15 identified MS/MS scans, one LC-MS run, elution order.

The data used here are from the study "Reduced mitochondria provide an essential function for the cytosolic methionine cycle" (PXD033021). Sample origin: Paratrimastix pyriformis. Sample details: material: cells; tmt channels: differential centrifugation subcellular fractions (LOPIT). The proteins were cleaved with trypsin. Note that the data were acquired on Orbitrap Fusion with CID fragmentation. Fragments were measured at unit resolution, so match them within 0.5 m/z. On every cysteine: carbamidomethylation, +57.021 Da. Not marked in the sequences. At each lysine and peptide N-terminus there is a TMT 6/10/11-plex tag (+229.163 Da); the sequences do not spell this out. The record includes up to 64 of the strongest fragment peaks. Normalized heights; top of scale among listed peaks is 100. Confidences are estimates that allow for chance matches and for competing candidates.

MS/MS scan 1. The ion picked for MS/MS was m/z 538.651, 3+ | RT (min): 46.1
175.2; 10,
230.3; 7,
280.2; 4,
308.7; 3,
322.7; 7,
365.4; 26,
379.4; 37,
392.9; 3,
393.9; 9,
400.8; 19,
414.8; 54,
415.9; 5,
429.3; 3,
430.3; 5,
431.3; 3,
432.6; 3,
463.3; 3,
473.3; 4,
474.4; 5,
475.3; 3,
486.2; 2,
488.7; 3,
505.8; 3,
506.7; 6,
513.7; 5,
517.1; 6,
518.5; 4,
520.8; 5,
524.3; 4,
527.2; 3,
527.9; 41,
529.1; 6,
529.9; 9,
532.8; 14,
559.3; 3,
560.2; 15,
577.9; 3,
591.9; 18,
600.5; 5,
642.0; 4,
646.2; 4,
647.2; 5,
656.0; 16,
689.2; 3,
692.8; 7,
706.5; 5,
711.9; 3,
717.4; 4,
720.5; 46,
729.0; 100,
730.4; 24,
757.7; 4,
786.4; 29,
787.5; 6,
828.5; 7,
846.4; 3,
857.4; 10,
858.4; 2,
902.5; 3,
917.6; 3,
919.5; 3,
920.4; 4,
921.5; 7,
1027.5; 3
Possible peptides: {"KGLAPEQQER": "high"}
Share of listed intensity explained: 48%
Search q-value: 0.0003
Protein: Uncharacterized protein (PAPYR_1859, A0ABQ8URG2)
Neutral mass: 1612.931 Da
Peak labels: [(175.2, "y1"), (379.4, "b3++"), (393.9, "y6++"), (414.8, "b4++"), (429.3, "y7++"), (527.9, "b6++"), (532.8, "precursor-H2O+++"), (560.2, "y4"), (591.9, "b7++"), (656.0, "b8++"), (720.5, "b9++"), (757.7, "b3"), (786.4, "y6"), (787.5, "y6 isotope"), (828.5, "b4"), (857.4, "y7"), (858.4, "y7 isotope"), (1027.5, "y9")]

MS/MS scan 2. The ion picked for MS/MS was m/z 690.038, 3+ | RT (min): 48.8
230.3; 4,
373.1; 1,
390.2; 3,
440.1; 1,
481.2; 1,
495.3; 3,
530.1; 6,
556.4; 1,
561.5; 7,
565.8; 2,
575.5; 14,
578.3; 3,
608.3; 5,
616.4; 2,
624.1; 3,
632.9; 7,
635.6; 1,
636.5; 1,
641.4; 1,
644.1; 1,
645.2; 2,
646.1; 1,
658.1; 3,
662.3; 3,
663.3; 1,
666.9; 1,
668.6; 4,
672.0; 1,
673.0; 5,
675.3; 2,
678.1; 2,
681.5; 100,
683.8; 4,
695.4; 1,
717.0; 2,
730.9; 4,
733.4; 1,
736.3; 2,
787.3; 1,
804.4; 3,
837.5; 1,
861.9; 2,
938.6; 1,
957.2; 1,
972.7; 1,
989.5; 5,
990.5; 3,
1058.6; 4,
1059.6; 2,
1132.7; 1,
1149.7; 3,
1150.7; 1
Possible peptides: {"ATREETAAATTGAPAPAPR": "fairly high"}
Share of listed intensity explained: 7%
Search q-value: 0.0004
Protein: Hyaluronan/mRNA-binding protein domain-containing protein (PAPYR_10430, A0ABQ8U5Z8)
Neutral mass: 2067.092 Da
Peak labels: [(565.8, "b9++"), (608.3, "y6"), (662.3, "y7-NH3"), (663.3, "y7-NH3 isotope"), (730.9, "b13++"), (736.3, "y8")]

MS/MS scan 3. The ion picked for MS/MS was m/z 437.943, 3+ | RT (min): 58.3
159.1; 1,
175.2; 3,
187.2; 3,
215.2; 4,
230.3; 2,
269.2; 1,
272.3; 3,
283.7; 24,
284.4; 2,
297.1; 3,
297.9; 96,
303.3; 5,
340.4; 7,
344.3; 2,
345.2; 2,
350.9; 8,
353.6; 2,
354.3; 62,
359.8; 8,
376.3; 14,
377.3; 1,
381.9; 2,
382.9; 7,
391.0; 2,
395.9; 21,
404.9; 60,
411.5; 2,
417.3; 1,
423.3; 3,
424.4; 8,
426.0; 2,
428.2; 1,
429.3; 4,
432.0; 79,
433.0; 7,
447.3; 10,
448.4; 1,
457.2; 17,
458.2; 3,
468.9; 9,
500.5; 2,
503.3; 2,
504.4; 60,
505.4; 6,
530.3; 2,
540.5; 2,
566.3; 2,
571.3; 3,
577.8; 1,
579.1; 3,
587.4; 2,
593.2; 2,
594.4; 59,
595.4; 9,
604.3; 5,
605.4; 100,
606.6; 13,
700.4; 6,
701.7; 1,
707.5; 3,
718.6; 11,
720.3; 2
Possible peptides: {"NLHITGAK": "high"}
Share of listed intensity explained: 85%
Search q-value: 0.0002
Protein: 40S ribosomal protein S7 (PAPYR_4824, A0ABQ8UJ93)
Neutral mass: 1310.807 Da
Peak labels: [(297.9, "b3++"), (303.3, "y4++"), (344.3, "b1"), (350.9, "y5-H2O++"), (354.3, "b4++"), (359.8, "y5++"), (376.3, "y1"), (377.3, "y1 isotope"), (395.9, "b5-H2O++"), (404.9, "b5++"), (424.4, "b6-H2O++"), (432.0, "precursor-H2O+++"), (447.3, "y2"), (448.4, "y2 isotope"), (457.2, "b2"), (458.2, "b2 isotope"), (468.9, "b7++"), (504.4, "y3"), (505.4, "y3 isotope"), (566.3, "a3"), (594.4, "b3"), (595.4, "b3 isotope"), (605.4, "y4"), (606.6, "y4 isotope"), (700.4, "y5-H2O"), (707.5, "b4"), (718.6, "y5")]

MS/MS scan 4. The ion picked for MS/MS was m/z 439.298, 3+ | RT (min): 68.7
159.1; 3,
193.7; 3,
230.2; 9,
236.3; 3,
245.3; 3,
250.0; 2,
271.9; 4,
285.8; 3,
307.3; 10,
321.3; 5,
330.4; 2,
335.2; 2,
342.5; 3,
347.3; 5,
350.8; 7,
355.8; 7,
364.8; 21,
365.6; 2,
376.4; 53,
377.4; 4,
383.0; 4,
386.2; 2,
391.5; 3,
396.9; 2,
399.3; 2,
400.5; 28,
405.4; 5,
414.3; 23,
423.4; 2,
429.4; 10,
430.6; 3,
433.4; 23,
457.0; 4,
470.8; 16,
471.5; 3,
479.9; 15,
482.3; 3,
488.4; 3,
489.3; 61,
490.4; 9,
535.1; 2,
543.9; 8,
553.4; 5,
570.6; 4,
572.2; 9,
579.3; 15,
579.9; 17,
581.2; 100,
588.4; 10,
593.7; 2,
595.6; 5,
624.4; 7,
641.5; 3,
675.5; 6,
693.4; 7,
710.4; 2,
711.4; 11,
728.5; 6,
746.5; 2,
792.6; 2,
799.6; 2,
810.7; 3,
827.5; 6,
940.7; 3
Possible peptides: {"RLAASVLK": "high"}
Share of listed intensity explained: 51%
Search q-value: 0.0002
Protein: Ribosomal protein L19 (PAPYR_10548, A0ABQ8U7J0)
Neutral mass: 1314.872 Da
Peak labels: [(193.7, "b1++"), (321.3, "b4++"), (364.8, "b5++ or y5-H2O++"), (376.4, "y1"), (377.4, "y1 isotope"), (386.2, "b1"), (400.5, "y6-H2O++"), (414.3, "b6++"), (433.4, "precursor-H2O+++"), (470.8, "b7++"), (489.3, "y2"), (490.4, "y2 isotope"), (553.4, "b3-NH3"), (588.4, "y3"), (624.4, "b4-NH3"), (641.5, "b4"), (675.5, "y4"), (710.4, "b5-H2O"), (711.4, "b5-NH3"), (728.5, "b5"), (746.5, "y5"), (827.5, "b6"), (940.7, "b7")]

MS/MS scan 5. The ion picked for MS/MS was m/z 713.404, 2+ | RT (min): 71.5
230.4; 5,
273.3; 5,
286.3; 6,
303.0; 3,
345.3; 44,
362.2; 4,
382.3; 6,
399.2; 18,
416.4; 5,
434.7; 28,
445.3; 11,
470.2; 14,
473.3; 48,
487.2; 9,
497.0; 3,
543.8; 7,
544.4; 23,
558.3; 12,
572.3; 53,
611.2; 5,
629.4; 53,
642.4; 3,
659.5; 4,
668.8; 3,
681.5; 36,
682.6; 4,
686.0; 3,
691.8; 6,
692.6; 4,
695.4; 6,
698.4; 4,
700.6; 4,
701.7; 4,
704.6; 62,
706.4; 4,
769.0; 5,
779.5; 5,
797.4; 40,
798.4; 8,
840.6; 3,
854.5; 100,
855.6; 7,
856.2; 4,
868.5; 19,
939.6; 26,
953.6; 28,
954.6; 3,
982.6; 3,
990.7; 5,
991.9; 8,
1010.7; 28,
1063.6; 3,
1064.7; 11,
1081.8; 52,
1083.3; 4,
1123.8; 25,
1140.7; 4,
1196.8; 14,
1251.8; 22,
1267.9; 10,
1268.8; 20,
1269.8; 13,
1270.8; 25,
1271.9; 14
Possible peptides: {"DQVGPAAAALQR": "high"}
Share of listed intensity explained: 70%
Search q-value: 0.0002
Protein: Uncharacterized protein (PAPYR_3268, A0ABQ8UTD4)
Neutral mass: 1424.793 Da
Peak labels: [(286.3, "y2-NH3"), (345.3, "b1"), (416.4, "y3"), (445.3, "a2"), (470.2, "y4-NH3"), (473.3, "b2"), (487.2, "y4"), (544.4, "a3"), (558.3, "y5"), (572.3, "b3"), (629.4, "y6 or b4"), (698.4, "a5"), (700.6, "y7"), (704.6, "precursor-H2O++"), (797.4, "y8 or b6"), (840.6, "a7"), (854.5, "y9"), (855.6, "y9 isotope"), (868.5, "b7"), (939.6, "b8"), (953.6, "y10"), (954.6, "y10 isotope"), (982.6, "a9"), (1010.7, "b9"), (1063.6, "y11-H2O"), (1064.7, "y11-NH3"), (1081.8, "y11"), (1123.8, "b10"), (1251.8, "b11")]

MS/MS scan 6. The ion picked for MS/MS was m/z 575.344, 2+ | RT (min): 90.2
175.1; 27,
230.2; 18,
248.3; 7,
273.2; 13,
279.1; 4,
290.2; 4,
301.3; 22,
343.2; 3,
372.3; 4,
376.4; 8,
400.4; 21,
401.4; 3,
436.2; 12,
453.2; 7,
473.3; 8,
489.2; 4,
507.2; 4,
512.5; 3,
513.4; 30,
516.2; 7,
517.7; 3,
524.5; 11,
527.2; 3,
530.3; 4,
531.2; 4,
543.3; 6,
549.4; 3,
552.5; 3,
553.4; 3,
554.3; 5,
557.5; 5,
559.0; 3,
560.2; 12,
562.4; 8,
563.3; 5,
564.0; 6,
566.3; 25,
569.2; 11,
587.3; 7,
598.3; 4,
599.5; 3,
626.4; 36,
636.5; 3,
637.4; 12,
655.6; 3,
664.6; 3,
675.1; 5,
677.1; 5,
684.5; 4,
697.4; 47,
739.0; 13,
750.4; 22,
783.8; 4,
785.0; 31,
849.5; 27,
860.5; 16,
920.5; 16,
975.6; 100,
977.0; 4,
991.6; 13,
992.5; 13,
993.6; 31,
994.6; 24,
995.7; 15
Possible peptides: {"AVLLAYDR": "high"}
Share of listed intensity explained: 56%
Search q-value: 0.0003
Protein: Exportin-T (PAPYR_693, A0ABQ8UU86)
Neutral mass: 1148.673 Da
Peak labels: [(175.1, "y1"), (273.2, "a1"), (290.2, "y2"), (301.3, "b1"), (372.3, "a2"), (400.4, "b2"), (401.4, "b2 isotope"), (436.2, "y3-NH3"), (453.2, "y3"), (507.2, "y4-NH3"), (513.4, "b3"), (524.5, "y4"), (566.3, "precursor-H2O++"), (626.4, "b4"), (637.4, "y5"), (697.4, "b5"), (750.4, "y6"), (849.5, "y7"), (860.5, "b6"), (975.6, "b7")]

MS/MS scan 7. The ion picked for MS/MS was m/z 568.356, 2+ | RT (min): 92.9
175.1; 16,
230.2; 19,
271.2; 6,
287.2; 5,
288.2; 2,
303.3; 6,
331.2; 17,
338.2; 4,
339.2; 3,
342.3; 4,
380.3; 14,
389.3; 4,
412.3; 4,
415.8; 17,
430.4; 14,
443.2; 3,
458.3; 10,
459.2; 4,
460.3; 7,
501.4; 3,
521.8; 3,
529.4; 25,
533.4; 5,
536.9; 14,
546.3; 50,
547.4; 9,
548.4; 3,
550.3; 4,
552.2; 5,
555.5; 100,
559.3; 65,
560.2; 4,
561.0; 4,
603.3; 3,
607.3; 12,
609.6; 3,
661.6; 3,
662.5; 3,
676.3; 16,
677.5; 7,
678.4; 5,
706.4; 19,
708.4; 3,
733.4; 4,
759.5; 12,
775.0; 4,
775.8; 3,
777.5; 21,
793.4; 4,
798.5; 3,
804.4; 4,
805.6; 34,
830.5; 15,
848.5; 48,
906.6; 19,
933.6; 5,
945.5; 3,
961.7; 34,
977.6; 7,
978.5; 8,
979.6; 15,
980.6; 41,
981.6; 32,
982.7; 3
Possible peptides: {"TVVFTAIR": "high"}
Share of listed intensity explained: 47%
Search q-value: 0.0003
Protein: ATP-dependent RNA helicase DOB1 (PAPYR_3393, A0ABQ8UMG4)
Neutral mass: 1134.697 Da
Peak labels: [(175.1, "y1"), (271.2, "y2-NH3"), (288.2, "y2"), (303.3, "a1"), (331.2, "b1"), (342.3, "y3-NH3"), (412.3, "b2-H2O"), (430.4, "b2"), (443.2, "y4-NH3"), (460.3, "y4"), (501.4, "a3"), (529.4, "b3"), (559.3, "precursor-H2O++"), (607.3, "y5"), (676.3, "b4"), (677.5, "b4 isotope"), (706.4, "y6"), (759.5, "b5-H2O"), (777.5, "b5"), (805.6, "y7"), (830.5, "b6-H2O"), (848.5, "b6"), (933.6, "a7"), (961.7, "b7")]

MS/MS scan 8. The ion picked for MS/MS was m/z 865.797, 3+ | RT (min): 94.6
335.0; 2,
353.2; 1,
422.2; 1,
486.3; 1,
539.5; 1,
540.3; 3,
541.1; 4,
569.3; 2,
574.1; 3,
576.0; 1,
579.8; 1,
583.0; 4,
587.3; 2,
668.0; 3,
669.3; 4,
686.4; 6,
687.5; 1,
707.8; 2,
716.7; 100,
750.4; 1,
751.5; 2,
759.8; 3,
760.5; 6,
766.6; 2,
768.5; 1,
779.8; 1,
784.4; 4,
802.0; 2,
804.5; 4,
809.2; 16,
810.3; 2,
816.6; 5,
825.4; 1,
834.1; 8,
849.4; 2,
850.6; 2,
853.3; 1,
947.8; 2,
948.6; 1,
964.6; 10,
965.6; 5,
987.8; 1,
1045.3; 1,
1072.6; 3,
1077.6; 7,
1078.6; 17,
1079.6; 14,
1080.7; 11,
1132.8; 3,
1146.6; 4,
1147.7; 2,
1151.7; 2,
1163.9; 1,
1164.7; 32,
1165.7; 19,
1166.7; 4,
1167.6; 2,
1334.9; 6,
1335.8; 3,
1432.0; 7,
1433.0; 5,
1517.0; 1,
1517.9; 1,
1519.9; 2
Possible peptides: {"AGGATVYDISPPSAPITVQHASAR": "high"}
Share of listed intensity explained: 59%
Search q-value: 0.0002
Protein: Nodal modulator 3 (PAPYR_3891, A0ABQ8UQM5)
Neutral mass: 2594.369 Da
Peak labels: [(540.3, "y10++"), (587.3, "b5"), (668.0, "y13++"), (669.3, "y6"), (686.4, "b6"), (687.5, "b6 isotope"), (716.7, "y14++"), (816.6, "y16++"), (849.4, "b7"), (964.6, "b8 or y9-H2O"), (1077.6, "b9"), (1146.6, "b10-H2O"), (1147.7, "b10-H2O isotope"), (1164.7, "b10"), (1165.7, "b10 isotope"), (1334.9, "y13"), (1335.8, "y13 isotope"), (1432.0, "y14"), (1433.0, "y14 isotope")]

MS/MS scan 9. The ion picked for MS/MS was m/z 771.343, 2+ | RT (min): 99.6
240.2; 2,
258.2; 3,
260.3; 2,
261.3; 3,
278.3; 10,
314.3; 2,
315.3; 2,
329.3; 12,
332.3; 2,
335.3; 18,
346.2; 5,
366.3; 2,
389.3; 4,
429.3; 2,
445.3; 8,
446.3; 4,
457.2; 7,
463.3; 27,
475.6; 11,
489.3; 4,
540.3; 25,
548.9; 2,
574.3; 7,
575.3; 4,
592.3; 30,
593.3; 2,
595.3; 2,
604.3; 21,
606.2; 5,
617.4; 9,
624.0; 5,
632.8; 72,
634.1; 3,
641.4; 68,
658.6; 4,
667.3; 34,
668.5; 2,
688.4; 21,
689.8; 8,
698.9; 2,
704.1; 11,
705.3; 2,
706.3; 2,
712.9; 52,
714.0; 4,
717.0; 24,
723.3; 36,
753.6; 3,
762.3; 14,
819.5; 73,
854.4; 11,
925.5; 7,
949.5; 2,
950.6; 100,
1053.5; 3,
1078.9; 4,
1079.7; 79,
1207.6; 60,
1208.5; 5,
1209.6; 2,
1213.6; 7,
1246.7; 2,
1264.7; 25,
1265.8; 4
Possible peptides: {"VCQAMMEQGCV": "high"}
Share of listed intensity explained: 59%
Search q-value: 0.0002
Protein: Glutamate dehydrogenase (PAPYR_6291, A0ABQ8UHX7)
Neutral mass: 1540.671 Da
Peak labels: [(260.3, "y2-H2O"), (278.3, "y2"), (329.3, "b1"), (335.3, "y3"), (445.3, "y4-H2O"), (463.3, "y4"), (489.3, "b2"), (574.3, "y5-H2O"), (592.3, "y5"), (593.3, "y5 isotope"), (617.4, "b3"), (688.4, "b4"), (706.3, "y6-NH3"), (723.3, "y6"), (762.3, "precursor-H2O++"), (819.5, "b5"), (854.4, "y7"), (925.5, "y8"), (950.6, "b6"), (1053.5, "y9"), (1079.7, "b7"), (1207.6, "b8"), (1208.5, "b8 isotope"), (1213.6, "y10"), (1246.7, "b9-H2O"), (1264.7, "b9"), (1265.8, "b9 isotope")]

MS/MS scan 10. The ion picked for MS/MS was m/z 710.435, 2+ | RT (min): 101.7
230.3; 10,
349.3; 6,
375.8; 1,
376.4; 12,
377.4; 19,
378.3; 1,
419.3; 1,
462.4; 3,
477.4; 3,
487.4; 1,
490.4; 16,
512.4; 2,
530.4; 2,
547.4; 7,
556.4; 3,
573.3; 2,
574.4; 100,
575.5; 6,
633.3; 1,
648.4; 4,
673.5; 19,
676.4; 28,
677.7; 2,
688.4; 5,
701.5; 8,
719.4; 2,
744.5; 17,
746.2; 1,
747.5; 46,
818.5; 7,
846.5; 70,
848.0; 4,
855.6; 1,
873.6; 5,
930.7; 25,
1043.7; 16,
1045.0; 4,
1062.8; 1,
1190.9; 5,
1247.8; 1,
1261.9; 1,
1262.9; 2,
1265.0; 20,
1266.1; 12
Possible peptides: {"FLGEAVPTK": "high"}
Share of listed intensity explained: 84%
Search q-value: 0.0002
Protein: Ubiquitinconjugating enzyme subfamily protein (PAPYR_6789, A0ABQ8UK41)
Neutral mass: 1418.855 Da
Peak labels: [(349.3, "a1"), (376.4, "y1"), (377.4, "b1"), (378.3, "b1 isotope"), (462.4, "a2"), (477.4, "y2"), (490.4, "b2"), (547.4, "b3"), (556.4, "y3-H2O"), (574.4, "y3"), (575.5, "y3 isotope"), (648.4, "a4"), (673.5, "y4"), (676.4, "b4"), (701.5, "precursor-H2O++"), (719.4, "a5"), (744.5, "y5"), (747.5, "b5"), (818.5, "a6"), (846.5, "b6"), (873.6, "y6"), (930.7, "y7"), (1043.7, "y8")]

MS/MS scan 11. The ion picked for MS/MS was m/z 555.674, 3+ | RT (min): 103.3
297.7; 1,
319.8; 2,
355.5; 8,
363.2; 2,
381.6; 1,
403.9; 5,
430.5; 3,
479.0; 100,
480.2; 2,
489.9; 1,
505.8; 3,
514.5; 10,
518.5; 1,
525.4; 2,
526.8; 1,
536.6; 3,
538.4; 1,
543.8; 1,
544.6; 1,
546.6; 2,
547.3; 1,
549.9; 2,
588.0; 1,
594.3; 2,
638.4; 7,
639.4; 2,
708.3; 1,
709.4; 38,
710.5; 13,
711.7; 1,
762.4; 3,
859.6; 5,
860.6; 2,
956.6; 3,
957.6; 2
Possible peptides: {"VPVIAPPPAPGAPPR": "fairly high"}
Share of listed intensity explained: 84%
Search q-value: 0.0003
Protein: Glutathione S-transferase (PAPYR_4971, A0ABQ8UN82)
Neutral mass: 1664.000 Da
Peak labels: [(430.5, "y9++"), (479.0, "y10++"), (480.2, "y5-NH3"), (514.5, "y11++"), (536.6, "b9++"), (549.9, "precursor-H2O+++"), (594.3, "y6"), (638.4, "b4"), (639.4, "b4 isotope"), (709.4, "b5"), (710.5, "b5 isotope"), (762.4, "y8"), (859.6, "y9"), (860.6, "y9 isotope"), (956.6, "y10"), (957.6, "y10 isotope")]

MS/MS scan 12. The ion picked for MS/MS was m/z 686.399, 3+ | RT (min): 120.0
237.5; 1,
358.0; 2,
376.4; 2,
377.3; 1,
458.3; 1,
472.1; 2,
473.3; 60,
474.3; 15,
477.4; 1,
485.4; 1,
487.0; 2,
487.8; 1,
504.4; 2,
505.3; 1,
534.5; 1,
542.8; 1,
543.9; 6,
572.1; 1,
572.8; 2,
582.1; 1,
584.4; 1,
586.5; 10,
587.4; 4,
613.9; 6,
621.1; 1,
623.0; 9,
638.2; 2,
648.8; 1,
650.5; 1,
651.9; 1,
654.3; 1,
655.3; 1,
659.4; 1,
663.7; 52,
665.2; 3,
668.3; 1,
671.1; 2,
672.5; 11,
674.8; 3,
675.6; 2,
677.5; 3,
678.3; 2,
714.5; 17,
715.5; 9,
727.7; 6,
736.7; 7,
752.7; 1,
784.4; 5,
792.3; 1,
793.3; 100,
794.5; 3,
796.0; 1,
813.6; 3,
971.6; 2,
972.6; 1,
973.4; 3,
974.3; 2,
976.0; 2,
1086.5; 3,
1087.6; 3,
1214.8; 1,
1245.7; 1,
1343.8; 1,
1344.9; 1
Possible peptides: {"IAAVCNDIGTVQLPK": "high"}
Share of listed intensity explained: 81%
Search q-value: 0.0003
Protein: Hydrogenase maturase HydF (M4QSK6)
Neutral mass: 2056.175 Da
Peak labels: [(376.4, "y1"), (473.3, "y2"), (474.3, "y2 isotope"), (543.9, "b8++"), (586.5, "y3"), (587.4, "y3 isotope"), (613.9, "b10-H2O++"), (623.0, "b10++"), (663.7, "b11-H2O++"), (672.5, "b11++"), (714.5, "y4"), (715.5, "y4 isotope"), (736.7, "b12++"), (793.3, "b13++"), (813.6, "y5"), (973.4, "b7"), (974.3, "b7 isotope"), (1086.5, "b8")]

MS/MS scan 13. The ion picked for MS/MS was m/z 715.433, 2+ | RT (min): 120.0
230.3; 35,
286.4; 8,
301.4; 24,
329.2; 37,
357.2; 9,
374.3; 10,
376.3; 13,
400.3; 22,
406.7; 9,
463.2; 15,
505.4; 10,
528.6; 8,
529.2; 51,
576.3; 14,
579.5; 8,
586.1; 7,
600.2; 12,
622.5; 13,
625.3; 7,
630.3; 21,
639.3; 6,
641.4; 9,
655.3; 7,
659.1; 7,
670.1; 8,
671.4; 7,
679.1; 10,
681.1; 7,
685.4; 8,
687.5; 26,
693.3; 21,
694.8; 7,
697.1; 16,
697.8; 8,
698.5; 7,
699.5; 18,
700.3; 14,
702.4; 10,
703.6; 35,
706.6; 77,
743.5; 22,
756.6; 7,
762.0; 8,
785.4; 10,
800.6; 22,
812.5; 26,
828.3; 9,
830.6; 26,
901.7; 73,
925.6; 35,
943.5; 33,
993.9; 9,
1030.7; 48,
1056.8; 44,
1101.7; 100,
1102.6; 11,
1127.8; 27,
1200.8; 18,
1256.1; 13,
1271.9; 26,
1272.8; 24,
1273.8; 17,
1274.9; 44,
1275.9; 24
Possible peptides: {"VAETLSLLAQR": "high"}
Share of listed intensity explained: 57%
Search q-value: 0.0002
Protein: 5'-AMP-activated protein kinase subunit gamma-2 (PAPYR_9635, A0ABQ8U7W1)
Neutral mass: 1428.851 Da
Peak labels: [(301.4, "a1"), (329.2, "b1"), (357.2, "y3-NH3"), (374.3, "y3"), (400.3, "b2"), (529.2, "b3"), (600.2, "y5"), (630.3, "b4"), (687.5, "y6"), (706.6, "precursor-H2O++"), (743.5, "b5"), (800.6, "y7"), (812.5, "b6-H2O"), (830.6, "b6"), (901.7, "y8"), (925.6, "b7-H2O"), (943.5, "b7"), (1030.7, "y9"), (1056.8, "b8"), (1101.7, "y10"), (1102.6, "y10 isotope"), (1127.8, "b9")]

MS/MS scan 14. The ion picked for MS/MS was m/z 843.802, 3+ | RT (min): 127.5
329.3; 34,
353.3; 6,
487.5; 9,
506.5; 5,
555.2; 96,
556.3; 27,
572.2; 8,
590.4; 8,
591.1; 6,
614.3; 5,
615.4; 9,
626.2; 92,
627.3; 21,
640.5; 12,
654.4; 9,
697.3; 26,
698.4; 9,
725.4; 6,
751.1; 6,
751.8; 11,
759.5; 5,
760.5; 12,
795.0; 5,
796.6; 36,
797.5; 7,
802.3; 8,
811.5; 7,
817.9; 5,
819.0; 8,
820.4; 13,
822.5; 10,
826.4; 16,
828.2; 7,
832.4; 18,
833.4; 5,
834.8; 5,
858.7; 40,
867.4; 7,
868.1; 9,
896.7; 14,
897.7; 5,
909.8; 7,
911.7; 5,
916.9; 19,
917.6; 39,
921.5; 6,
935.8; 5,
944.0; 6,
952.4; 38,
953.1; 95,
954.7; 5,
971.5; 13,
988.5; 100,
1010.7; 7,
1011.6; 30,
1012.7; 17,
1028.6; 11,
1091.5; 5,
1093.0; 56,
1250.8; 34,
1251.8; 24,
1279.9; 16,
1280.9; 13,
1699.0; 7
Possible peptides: {"SALNPLADPAAPTATLVAAPEGPR": "fairly high"}
Share of listed intensity explained: 63%
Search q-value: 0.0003
Protein: Serine/threonine-protein phosphatase (PAPYR_6496, A0ABQ8UF97)
Neutral mass: 2528.384 Da
Peak labels: [(329.3, "y3"), (555.2, "y5"), (556.3, "y5 isotope"), (615.4, "b4"), (626.2, "y6"), (627.3, "y6 isotope"), (640.5, "y13++"), (697.3, "y7"), (698.4, "y7 isotope"), (751.1, "y16-H2O++"), (751.8, "b14-H2O++ or y16-NH3++"), (796.6, "y8"), (797.5, "y8 isotope"), (802.3, "b15-H2O++"), (858.7, "b16-H2O++"), (896.7, "b7"), (897.7, "b7 isotope"), (916.9, "b17++"), (952.4, "b18++"), (988.5, "b19++"), (1010.7, "y10"), (1011.6, "b8"), (1012.7, "b8 isotope"), (1091.5, "b9-NH3"), (1250.8, "b11"), (1251.8, "b11 isotope"), (1279.9, "y13"), (1280.9, "y13 isotope")]

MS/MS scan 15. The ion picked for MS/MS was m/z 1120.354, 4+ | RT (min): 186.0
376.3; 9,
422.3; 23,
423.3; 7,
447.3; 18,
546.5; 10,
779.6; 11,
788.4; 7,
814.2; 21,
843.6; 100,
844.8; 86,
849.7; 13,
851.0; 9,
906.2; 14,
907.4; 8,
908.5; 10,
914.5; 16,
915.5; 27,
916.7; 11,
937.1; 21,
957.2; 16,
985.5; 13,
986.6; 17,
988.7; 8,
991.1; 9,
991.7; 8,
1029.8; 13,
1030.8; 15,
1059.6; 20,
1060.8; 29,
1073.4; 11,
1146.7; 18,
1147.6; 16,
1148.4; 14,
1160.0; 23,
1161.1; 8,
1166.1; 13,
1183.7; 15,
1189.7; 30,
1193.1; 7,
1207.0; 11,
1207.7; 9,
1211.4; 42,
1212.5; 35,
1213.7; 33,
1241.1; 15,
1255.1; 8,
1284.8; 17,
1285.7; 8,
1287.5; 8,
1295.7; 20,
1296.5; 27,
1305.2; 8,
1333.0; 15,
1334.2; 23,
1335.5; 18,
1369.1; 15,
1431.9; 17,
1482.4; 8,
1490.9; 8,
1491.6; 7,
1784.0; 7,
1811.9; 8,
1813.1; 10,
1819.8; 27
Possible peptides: {"TNVLMGTLSPAQLAAITSYQMSVGTLTDVTQAAAPEAVAK": "fairly high"}
Share of listed intensity explained: 33%
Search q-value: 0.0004
Protein: COMPASS component SPP1 (PAPYR_6242, A0ABQ8UI68)
Neutral mass: 4477.387 Da
Peak labels: [(376.3, "y1"), (422.3, "y6++"), (447.3, "y2"), (546.5, "y3"), (788.4, "b5"), (843.6, "y6"), (849.7, "b15++"), (906.2, "b16++"), (914.5, "y7"), (985.5, "y8"), (1029.8, "y19++"), (1059.6, "b8"), (1146.7, "b9"), (1147.6, "b9 isotope"), (1211.4, "b21++"), (1241.1, "y22++"), (1255.1, "b22++"), (1333.0, "b24++")]